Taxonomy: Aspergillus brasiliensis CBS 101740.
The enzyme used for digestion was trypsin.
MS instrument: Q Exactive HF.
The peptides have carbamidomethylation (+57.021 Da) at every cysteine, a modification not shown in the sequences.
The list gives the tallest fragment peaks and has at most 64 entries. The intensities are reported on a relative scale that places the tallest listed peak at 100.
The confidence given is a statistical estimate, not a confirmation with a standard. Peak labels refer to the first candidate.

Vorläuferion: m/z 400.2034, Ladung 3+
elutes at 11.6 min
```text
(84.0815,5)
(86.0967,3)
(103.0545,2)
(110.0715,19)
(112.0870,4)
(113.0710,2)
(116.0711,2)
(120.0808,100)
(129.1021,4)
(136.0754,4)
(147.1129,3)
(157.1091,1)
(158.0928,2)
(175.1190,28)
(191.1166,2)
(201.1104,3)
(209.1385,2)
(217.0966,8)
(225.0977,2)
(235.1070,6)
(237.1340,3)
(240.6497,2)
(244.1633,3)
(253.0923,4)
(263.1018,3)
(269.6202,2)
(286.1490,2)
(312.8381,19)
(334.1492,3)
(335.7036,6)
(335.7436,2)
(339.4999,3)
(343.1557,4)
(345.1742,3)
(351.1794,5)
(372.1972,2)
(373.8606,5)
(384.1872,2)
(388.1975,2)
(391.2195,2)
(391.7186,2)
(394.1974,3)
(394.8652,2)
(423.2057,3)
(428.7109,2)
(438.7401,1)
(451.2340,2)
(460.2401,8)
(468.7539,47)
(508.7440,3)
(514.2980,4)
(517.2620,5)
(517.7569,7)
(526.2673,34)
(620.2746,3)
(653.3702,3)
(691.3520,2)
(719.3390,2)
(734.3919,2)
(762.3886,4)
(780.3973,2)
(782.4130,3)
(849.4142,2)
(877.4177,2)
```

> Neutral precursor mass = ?
Mass (neutral) 1197.588 Da, computed as (m/z − 1.00728) × 3.

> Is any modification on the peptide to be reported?
None to report.

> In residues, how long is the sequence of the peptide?
9 residues long.

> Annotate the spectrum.
  86.0967 L/I immonium
  110.0715 H immonium
  112.0870 R-17 immonium
  120.0808 F immonium
  157.1091 y1-18
  158.0928 y1-17
  175.1190 y1
  201.1104 y3^2
  225.0977 internal DH-28
  235.1070 a2
  253.0923 internal DH
  263.1018 b2
  286.1490 y2-18
  312.8381 y7^3
  334.1492 b5-18^2
  335.7036 y5^2
  343.1557 b5^2
  351.1794 y8^3
  384.1872 y3-17
  391.2195 y6-18^2
  394.1974 prec-18^3
  460.2401 y7-17^2
  468.7539 y7^2
  514.2980 y4
  517.2620 y8-18^2
  517.7569 y8-17^2
  526.2673 y8^2
  653.3702 y5-17
  782.4130 y6-17

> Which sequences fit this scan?
FDHERIPER
Reliability: very high